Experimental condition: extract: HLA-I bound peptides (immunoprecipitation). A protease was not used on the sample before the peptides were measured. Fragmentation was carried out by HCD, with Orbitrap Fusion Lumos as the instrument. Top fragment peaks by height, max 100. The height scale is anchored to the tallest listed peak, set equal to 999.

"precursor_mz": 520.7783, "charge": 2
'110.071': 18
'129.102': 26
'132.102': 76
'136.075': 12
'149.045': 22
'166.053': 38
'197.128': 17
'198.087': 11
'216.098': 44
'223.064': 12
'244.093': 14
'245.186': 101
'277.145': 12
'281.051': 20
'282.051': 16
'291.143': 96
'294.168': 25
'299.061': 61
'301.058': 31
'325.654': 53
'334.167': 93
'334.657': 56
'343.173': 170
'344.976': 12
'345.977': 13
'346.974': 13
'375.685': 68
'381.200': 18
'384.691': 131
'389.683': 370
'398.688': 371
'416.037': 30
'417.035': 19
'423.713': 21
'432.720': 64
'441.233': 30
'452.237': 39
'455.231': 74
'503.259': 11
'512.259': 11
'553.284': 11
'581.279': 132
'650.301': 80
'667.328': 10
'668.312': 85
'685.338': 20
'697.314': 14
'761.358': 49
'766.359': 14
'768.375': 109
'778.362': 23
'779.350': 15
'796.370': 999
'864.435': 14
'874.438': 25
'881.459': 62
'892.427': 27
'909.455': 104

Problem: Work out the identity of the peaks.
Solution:
- 796.370: b7
- 398.688: b7^2
- 389.683: b7-H2O^2
- 581.279: b5
- 768.375: a7
- 909.455: b8
- 245.186: y2
- 291.143: b5^2
- 668.312: b6
- 650.301: b6-H2O
- 132.102: y1
- 455.231: b8^2
- 881.459: a8
- 334.657: b6^2
- 325.654: b6-H2O^2
- 216.098: int(SQ)
- 452.237: b4
- 892.427: b8-NH3
- 294.168: b2
- 778.362: b7-H2O
- 110.071: Imm-H
- 381.200: b3
- 779.350: b7-NH3
- 553.284: a5
- 198.087: int(SQ-H2O)

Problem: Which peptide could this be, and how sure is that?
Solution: RHSAESQIL (prob. 0.99)

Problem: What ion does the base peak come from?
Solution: m/z 796.370 represents b7, namely the first 7 residues (RHSAESQ), charge 1+.

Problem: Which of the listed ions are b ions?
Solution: b2, b3, b4, b5, b6, b7 and b8.

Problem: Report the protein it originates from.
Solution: Nicotinamide N-methyltransferase (NNMT, P40261), residues 30 to 38.